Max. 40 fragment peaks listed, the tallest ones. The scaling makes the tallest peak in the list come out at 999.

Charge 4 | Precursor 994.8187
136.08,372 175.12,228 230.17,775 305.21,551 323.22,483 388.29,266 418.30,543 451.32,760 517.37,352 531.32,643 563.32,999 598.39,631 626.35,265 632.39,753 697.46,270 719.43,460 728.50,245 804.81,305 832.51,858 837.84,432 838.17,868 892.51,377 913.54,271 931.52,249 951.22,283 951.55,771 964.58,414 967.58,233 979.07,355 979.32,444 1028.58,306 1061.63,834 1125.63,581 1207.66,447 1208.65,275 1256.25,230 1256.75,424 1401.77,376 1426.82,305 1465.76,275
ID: (+304.21)-LVN(+0.98)SLYPDGSK(+304.21)PVK(+304.21)VPENPPSM(+15.99)VFK(+304.21) - fairly confident, 90%; else (+304.21)-LVN(+0.98)SLYPDGSK(+304.21)PVK(+304.21)VPENPP(+15.99)SMVFK(+304.21) - doubtful, 10%
Modifications: a TMTpro tag on the N-terminus, deamidation on N3, a TMTpro tag on K11, a TMTpro tag on K14, oxidation on M22 and a TMTpro tag on K25
Molecular formula: C158[13C]28H299N33[15N]8O50S
Calculated mass: 3975.2537 Da
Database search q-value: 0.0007
Annotation under the best match:
136.08,372[imm. Y] 175.12,228[?] 230.17,775[?] 305.21,551[tag ion] 323.22,483[?] 388.29,266[?] 418.30,543[b1] 451.32,760[y1] 517.37,352[b2] 531.32,643[y7-64^2+] 563.32,999[y7^2+] 598.39,631[y2] 626.35,265[?] 632.39,753[b3] 697.46,270[y3] 719.43,460[b4] 728.50,245[PVK(+304.21)V internal] 804.81,305[b14^3+] 832.51,858[b5] 837.84,432[b15^3+] 838.17,868[b15^3+ isotope] 892.51,377[b11^2+] 913.54,271[?] 931.52,249[y5] 951.22,283[b18^3+] 951.55,771[b18^3+ isotope] 964.58,414[y6-64] 967.58,233[?] 979.07,355[?] 979.32,444[?] 1028.58,306[y6] 1061.63,834[y7-64] 1125.63,581[y7] 1207.66,447[?] 1208.65,275[?] 1256.25,230[b15^2+] 1256.75,424[b15^2+ isotope] 1401.77,376[y10-64] 1426.82,305[?] 1465.76,275[y10]

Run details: Origin (species): Homo sapiens. The protease here was trypsin. Instrument used: Orbitrap Exploris 480. Fragmentation used: HCD.